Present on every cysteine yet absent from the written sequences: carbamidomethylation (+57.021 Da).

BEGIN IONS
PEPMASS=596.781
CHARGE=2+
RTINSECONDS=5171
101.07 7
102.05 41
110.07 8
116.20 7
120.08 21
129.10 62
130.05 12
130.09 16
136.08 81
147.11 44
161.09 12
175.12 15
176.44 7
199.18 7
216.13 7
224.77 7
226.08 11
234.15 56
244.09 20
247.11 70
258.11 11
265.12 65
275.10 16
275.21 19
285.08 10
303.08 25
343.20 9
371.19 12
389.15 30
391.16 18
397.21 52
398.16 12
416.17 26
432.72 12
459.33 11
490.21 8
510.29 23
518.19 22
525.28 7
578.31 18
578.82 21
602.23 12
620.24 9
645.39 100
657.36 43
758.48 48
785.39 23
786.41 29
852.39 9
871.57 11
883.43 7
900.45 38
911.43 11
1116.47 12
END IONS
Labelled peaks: 147.11 -> y1 +K, 234.15 -> y2 +S, 397.21 -> y3 +Y, 510.29 -> y4 +L, 657.36 -> y5 +F, 786.41 -> y6 +E, 900.45 -> y7 +N, 129.10 -> y1-H2O, 130.09 -> y1-NH3, 216.13 -> y2-H2O, 883.43 -> y7-NH3, 275.10 -> b2-H2O, 389.15 -> b3-H2O, 518.19 -> b4-H2O, 102.05 -> a1, 265.12 -> a2, 226.08 -> internal NE-H2O, 244.09 -> internal NE, 391.16 -> internal NEF, 120.08 -> immonium F, 136.08 -> immonium Y
Call: EYNEFLYSK
ID confidence: 0.99
Mods: none
Chemical formula: C56H77N11O18
Share of listed intensity explained: 54%
Cleavages seen: 7 of 8
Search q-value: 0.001
Species: Saccharomyces cerevisiae
Termini: one end was not made by the enzyme
Order not shown by the fragments: E1-Y2

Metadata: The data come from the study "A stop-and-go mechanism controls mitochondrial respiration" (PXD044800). Material from Saccharomyces cerevisiae was analysed. The sample: material: mitochondria. The peptides come from proteins digested with trypsin. Measured on Orbitrap Exploris 480.